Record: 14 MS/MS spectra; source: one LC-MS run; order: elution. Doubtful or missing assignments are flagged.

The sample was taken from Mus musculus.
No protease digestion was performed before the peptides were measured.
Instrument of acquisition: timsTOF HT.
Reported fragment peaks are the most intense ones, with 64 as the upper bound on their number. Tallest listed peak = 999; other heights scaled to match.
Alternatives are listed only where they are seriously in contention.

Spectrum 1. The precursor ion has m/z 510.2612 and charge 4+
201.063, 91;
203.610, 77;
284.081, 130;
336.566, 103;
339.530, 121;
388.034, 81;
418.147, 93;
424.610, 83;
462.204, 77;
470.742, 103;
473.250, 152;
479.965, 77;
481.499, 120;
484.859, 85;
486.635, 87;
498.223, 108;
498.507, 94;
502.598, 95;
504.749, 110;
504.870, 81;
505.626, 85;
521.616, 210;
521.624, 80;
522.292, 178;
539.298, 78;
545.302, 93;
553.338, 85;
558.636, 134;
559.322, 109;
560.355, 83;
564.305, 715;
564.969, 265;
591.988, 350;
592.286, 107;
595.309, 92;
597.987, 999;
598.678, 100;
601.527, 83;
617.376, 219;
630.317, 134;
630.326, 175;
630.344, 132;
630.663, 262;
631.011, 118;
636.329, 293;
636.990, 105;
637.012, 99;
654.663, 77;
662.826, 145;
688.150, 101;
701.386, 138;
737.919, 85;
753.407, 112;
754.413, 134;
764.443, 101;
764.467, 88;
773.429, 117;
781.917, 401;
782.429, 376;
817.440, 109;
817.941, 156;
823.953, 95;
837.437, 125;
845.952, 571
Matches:
1. MDTGAGSIREAGGAFGKREK - 90%
Matched peaks:
mz,ion
560.36,y4
617.38,y5
764.44,y6
753.41,y14²⁺
781.92,y15²⁺
521.62,y15³⁺
817.44,y16²⁺
545.30,y16³⁺
845.95,y17²⁺
564.31,y17³⁺
597.99,y18³⁺
636.33,y19³⁺
701.39,y13-NH3²⁺
837.44,y17-NH3²⁺
817.94,y16²⁺ iso1

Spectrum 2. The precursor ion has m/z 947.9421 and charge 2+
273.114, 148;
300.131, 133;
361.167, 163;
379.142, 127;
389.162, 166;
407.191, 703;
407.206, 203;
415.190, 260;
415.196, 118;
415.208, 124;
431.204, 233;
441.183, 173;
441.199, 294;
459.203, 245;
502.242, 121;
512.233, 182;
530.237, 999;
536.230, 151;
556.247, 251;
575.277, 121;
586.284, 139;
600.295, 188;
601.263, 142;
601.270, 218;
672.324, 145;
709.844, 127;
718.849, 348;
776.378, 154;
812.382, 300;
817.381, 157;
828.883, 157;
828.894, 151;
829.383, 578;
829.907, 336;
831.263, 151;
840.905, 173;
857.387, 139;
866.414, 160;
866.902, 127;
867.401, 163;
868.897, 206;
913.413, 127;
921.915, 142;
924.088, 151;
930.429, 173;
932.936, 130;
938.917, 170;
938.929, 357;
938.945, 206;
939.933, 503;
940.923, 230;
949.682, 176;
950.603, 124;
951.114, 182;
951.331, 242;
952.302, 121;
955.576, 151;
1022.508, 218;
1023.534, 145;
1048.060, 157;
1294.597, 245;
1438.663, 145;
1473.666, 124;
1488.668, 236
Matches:
1. ASGGWAAASDSRKGGEPAGY - 90%
Matched peaks:
mz,ion
407.19,y4
536.23,y5
1294.60,y13
718.85,y15²⁺
868.90,y18²⁺
273.11,b4
459.20,b5
530.24,b6
601.27,b7
1488.67,b16
828.89,b18²⁺
857.39,b19²⁺
502.24,y10-H2O²⁺
709.84,y15-H2O²⁺
441.18,b5-H2O
512.23,b6-H2O
431.20,a5
938.93,parent-H2O²⁺

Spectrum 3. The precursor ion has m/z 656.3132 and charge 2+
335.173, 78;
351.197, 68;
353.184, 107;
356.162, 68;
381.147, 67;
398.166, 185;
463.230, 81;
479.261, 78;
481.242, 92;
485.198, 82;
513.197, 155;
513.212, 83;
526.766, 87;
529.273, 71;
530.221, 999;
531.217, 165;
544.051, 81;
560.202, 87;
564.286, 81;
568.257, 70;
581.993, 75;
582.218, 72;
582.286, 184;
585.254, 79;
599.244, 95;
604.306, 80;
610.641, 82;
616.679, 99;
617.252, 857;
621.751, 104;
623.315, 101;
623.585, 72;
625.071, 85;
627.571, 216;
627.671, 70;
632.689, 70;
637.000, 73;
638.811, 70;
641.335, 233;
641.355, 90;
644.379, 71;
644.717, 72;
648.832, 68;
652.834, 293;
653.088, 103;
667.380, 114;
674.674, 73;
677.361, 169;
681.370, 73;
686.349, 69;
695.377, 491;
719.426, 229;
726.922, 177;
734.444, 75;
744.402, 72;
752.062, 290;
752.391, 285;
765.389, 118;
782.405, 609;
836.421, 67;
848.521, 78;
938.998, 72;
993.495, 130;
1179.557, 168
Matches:
1. PGPTQTLSPNGEN - 99%
Matched peaks:
mz,ion
530.22,y5
617.25,y6
353.18,b4
481.24,b5
582.29,b6
695.38,b7
782.41,b8
993.50,b10
1179.56,b12
513.20,y5-NH3
599.24,y6-H2O
335.17,b4-H2O
463.23,b5-H2O
564.29,b6-H2O
677.36,b7-H2O
765.39,b8-NH3
667.38,a7
398.17,int PNGE

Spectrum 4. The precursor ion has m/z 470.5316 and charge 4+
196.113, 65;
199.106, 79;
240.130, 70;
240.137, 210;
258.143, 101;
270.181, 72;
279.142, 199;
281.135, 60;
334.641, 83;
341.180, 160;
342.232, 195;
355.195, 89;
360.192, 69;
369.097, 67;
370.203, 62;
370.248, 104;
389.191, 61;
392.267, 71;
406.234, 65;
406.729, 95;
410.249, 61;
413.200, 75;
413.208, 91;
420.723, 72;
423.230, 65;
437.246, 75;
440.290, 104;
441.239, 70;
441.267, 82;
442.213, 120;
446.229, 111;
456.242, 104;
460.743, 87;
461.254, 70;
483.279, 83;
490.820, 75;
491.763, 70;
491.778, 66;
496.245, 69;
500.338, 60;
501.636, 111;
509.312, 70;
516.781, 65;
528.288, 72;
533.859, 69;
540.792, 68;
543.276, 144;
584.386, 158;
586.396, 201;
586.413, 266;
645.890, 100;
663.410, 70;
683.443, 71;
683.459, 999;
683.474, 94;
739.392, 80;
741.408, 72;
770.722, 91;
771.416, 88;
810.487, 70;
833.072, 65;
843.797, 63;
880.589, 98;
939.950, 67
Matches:
1. EKTPVSEKTPVPAKRLV - 90%
Matched peaks:
mz,ion
586.40,y5
683.46,y6
342.23,y6²⁺
440.29,y8²⁺
490.82,y9²⁺
370.25,y10³⁺
258.14,b2
456.24,b4
240.14,b2-H2O
341.18,b3-H2O
441.24,b8-H2O²⁺
491.76,b9-H2O²⁺
540.79,b10-NH3²⁺
413.20,int PVSE

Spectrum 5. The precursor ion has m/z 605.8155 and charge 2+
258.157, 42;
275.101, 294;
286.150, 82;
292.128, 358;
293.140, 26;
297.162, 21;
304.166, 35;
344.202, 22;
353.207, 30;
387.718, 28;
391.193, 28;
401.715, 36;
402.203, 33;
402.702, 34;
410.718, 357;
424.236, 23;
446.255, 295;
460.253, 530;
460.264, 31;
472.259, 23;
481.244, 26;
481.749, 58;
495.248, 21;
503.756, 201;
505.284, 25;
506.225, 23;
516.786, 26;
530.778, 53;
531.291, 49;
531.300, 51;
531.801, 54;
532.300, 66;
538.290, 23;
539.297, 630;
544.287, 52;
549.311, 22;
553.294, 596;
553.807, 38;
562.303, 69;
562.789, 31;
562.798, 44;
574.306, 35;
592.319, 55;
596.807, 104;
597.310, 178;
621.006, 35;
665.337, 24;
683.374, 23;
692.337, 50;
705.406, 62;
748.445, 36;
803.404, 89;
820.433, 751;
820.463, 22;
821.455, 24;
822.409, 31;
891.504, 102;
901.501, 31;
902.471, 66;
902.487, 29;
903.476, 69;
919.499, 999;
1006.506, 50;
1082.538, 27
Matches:
1. KGRYSLDVWS - 99%
Matched peaks:
mz,ion
292.13,y2
391.19,y3
506.23,y4
1082.54,y9
505.28,b4
592.32,b5
705.41,b6
353.21,b6²⁺
820.43,b7
410.72,b7²⁺
919.50,b8
460.25,b8²⁺
553.29,b9²⁺
574.31,b5-H2O
344.20,b6-H2O²⁺
803.40,b7-NH3
401.72,b7-H2O²⁺
402.20,b7-NH3²⁺
901.50,b8-H2O
902.47,b8-NH3
544.29,b9-H2O²⁺
891.50,a8
596.81,parent-H2O²⁺
402.70,b7-NH3²⁺ iso1
903.48,b8-NH3 iso1

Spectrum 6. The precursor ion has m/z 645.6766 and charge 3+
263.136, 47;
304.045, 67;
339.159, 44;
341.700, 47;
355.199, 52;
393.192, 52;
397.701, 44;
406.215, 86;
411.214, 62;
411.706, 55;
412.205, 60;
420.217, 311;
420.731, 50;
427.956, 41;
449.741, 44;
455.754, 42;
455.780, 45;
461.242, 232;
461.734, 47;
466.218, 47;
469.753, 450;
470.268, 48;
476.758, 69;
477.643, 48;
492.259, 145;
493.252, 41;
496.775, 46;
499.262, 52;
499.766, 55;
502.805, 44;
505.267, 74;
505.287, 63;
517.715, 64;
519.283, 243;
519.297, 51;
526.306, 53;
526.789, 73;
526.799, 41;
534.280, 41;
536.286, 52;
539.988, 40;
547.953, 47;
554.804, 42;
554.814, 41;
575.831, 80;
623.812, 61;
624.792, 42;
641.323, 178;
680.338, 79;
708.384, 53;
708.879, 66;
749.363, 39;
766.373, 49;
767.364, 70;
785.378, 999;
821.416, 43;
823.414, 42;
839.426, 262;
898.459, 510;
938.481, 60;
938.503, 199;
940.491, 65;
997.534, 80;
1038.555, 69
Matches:
1. PKEQQEVVVLGSPHISTS - 90%
Matched peaks:
mz,ion
641.32,y6
785.38,y8
393.19,y8²⁺
898.46,y9
449.74,y9²⁺
997.53,y10
499.26,y10²⁺
355.20,b3
839.43,b7
420.22,b7²⁺
938.50,b8
469.75,b8²⁺
519.28,b9²⁺
575.83,b10²⁺
767.36,y8-H2O
821.42,b7-H2O
411.21,b7-H2O²⁺
411.71,b7-NH3²⁺
461.24,b8-NH3²⁺
536.29,int PHIST
499.77,y10²⁺ iso1

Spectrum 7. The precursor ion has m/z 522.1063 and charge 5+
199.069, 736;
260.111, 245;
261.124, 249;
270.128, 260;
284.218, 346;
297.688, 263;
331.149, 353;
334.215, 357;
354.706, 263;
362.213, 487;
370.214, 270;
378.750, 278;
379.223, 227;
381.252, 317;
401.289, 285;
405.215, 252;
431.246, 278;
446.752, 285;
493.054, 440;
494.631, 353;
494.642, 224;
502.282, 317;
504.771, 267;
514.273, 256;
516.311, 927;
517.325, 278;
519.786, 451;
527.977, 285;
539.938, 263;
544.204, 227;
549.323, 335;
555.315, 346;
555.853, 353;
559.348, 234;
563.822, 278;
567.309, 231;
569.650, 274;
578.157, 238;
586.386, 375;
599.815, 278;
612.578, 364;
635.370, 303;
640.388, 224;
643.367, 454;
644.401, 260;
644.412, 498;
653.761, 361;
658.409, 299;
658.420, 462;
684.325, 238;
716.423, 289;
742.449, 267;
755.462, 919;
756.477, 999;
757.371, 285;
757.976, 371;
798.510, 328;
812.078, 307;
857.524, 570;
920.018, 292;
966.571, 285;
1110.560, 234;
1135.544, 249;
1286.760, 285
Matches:
1. ELDRKVTPSVPVSKNVNVKDILR - 60%
Matched peaks:
mz,ion
401.29,y3
516.31,y4
644.41,y5
857.52,y7
494.63,y13³⁺
362.21,b6-H2O²⁺

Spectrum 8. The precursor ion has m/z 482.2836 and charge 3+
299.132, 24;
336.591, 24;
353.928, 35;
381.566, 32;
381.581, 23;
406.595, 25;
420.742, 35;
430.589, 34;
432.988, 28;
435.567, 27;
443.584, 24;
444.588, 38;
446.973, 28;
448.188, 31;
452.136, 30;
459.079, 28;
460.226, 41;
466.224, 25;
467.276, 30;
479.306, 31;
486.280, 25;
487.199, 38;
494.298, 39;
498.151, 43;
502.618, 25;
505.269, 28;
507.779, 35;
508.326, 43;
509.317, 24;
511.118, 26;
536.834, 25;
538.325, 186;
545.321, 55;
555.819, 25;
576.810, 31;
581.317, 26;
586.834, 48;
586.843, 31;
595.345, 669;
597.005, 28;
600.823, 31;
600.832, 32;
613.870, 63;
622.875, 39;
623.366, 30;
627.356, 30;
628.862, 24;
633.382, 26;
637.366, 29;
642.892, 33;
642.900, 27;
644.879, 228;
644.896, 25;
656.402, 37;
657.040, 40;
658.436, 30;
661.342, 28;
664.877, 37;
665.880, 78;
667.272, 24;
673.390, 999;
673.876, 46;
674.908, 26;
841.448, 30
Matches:
1. VGVNGFGRIGRLVT - 90%
Matched peaks:
mz,ion
538.33,y10²⁺
595.35,y11²⁺
644.88,y12²⁺
673.39,y13²⁺
586.83,y11-NH3²⁺
664.88,y13-NH3²⁺

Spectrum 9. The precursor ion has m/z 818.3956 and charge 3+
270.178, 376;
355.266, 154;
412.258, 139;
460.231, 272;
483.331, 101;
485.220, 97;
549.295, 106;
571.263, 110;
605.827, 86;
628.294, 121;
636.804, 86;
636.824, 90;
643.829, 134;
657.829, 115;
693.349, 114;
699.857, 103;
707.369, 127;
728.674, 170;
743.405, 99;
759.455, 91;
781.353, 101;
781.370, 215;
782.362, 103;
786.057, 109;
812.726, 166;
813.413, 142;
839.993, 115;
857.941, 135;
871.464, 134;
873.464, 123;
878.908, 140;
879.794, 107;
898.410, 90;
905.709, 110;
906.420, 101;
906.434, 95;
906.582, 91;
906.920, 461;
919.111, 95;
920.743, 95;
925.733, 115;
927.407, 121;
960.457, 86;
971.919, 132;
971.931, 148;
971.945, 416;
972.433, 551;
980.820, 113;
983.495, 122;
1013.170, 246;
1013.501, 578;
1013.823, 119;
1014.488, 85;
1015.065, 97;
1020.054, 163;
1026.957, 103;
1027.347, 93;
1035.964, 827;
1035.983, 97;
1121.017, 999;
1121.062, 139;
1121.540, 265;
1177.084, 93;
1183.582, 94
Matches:
1. VIGLQMGTNRGASQAGMTGYGMPR - 90%
Matched peaks:
mz,ion
460.23,y4
781.37,y7
485.22,y9²⁺
906.42,y18²⁺
971.93,y19²⁺
1035.96,y20²⁺
728.67,y21³⁺
1121.02,y22²⁺
270.18,b3
707.37,b14²⁺
1026.96,y20-H2O²⁺
812.73,parent-NH3³⁺

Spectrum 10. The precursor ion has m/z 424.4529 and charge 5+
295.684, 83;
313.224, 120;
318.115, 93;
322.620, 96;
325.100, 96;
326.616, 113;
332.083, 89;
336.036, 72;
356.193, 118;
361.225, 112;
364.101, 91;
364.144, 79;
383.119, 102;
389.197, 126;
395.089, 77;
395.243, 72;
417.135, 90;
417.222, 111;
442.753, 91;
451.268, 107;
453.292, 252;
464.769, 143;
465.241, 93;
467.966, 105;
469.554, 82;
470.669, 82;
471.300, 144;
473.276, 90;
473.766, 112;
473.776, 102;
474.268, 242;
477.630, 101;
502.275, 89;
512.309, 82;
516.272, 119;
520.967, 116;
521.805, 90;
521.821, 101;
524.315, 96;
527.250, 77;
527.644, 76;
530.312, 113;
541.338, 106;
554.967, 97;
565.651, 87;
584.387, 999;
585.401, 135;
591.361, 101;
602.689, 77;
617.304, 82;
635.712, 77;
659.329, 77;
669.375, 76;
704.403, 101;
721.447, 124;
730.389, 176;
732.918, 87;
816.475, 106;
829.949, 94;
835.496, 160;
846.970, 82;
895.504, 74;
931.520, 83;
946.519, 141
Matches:
1. KALLDMRTLLQNHPRAKL - 90%
Matched peaks:
mz,ion
584.39,y5
721.45,y6
361.23,y6²⁺
835.50,y7
846.97,y14²⁺
602.69,y15³⁺
313.22,b3
541.34,b5
521.81,b9²⁺
946.52,y8-NH3
473.77,y8-NH3²⁺
530.31,y9-NH3²⁺
524.32,b5-NH3
356.19,int LQN
389.20,int MRT
453.29,int PRAK

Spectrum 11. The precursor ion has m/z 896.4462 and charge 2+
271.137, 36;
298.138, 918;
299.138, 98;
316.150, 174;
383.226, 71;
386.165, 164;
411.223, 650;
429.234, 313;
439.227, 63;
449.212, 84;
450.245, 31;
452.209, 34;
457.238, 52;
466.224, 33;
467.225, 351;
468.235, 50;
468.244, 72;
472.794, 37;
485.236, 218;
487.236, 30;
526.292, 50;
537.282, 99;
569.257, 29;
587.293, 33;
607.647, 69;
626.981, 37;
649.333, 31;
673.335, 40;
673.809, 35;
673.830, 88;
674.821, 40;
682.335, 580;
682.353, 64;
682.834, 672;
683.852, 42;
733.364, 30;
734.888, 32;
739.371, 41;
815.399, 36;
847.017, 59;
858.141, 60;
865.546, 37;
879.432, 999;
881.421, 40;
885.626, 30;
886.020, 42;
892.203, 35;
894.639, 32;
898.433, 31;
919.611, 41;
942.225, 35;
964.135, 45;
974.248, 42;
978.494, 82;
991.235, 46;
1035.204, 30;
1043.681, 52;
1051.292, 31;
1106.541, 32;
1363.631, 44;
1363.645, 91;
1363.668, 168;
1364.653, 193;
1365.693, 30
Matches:
1. (+42.01)-SVSIPSNSVPSSASRFQ - 90%
Matched peaks:
mz,ion
450.25,y3
537.28,y4
879.43,y8
978.49,y9
1363.67,y13
682.34,y13²⁺
316.15,b3
429.23,b4
526.29,b5
673.34,y13-H2O²⁺
673.83,y13-NH3²⁺
298.14,b3-H2O
411.22,b4-H2O
299.14,int PSN
386.17,int PSNS
485.24,int PSNSV
682.83,y13²⁺ iso1

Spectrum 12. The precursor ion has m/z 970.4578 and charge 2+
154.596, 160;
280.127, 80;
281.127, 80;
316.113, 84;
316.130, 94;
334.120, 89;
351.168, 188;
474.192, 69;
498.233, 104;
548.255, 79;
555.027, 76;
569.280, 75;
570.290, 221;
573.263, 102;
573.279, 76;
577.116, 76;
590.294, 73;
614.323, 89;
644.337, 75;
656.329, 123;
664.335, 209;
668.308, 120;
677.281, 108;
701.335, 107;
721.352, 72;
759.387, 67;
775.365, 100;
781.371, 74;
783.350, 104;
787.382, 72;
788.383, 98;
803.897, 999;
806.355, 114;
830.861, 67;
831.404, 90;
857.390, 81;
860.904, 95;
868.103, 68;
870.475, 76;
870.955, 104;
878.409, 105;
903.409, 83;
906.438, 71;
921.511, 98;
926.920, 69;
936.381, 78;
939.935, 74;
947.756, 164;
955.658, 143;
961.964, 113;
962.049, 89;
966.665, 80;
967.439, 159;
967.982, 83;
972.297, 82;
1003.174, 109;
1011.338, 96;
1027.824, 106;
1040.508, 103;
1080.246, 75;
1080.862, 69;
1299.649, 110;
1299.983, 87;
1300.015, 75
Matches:
1. MAMPSGTVQPKQDAFANF - 90%
Matched peaks:
mz,ion
280.13,y2
351.17,y3
498.23,y4
569.28,y5
803.90,y15²⁺
334.12,b3
903.41,b9
860.90,y16-NH3²⁺
316.11,b3-H2O
316.13,int MPS
570.29,int PSGTVQ

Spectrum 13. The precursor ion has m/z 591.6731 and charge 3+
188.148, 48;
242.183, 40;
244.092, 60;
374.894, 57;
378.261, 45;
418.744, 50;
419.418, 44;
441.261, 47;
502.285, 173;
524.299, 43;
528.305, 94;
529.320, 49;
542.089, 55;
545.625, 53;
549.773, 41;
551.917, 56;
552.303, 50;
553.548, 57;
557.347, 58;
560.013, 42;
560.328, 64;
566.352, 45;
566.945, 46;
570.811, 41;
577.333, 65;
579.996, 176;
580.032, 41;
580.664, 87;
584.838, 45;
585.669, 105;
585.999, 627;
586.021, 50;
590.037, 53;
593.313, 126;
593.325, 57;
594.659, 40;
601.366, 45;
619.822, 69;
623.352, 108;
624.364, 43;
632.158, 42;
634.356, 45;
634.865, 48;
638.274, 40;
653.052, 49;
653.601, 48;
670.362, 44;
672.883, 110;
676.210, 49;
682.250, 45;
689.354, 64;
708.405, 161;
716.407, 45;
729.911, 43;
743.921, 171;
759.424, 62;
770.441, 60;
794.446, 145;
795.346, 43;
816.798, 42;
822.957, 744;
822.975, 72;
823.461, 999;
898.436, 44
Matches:
1. KGTAAVLEYLRDRIPA - 90%
Matched peaks:
mz,ion
502.29,y8²⁺
623.35,y10²⁺
672.88,y11²⁺
708.41,y12²⁺
743.92,y13²⁺
794.45,y14²⁺
822.96,y15²⁺
770.44,b8
624.36,b7-NH3
585.67,parent-H2O³⁺
586.00,parent-NH3³⁺
823.46,y15²⁺ iso1

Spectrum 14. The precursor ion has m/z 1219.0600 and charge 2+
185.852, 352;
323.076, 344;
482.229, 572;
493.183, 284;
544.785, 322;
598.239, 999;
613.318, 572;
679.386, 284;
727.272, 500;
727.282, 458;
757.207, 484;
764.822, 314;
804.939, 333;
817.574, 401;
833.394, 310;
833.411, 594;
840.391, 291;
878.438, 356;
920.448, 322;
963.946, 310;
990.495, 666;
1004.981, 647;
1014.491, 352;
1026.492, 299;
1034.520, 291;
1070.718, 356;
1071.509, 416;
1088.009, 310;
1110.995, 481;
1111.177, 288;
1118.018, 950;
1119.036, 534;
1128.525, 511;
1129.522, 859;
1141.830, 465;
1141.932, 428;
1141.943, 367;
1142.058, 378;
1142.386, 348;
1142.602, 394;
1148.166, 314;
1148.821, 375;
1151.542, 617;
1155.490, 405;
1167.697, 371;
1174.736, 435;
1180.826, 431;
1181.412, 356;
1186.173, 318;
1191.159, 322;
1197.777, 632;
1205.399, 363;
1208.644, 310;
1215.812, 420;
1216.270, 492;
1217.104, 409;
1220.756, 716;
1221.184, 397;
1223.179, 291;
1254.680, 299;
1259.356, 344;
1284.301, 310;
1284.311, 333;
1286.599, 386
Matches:
1. SDPSILGYSLHGPSGEIESVDDY - 90%
Matched peaks:
mz,ion
598.24,y5
727.28,y6
1118.02,y21²⁺
613.32,b6
833.41,b8
920.45,b9
963.95,b19²⁺
1128.53,b22²⁺
482.23,b5-H2O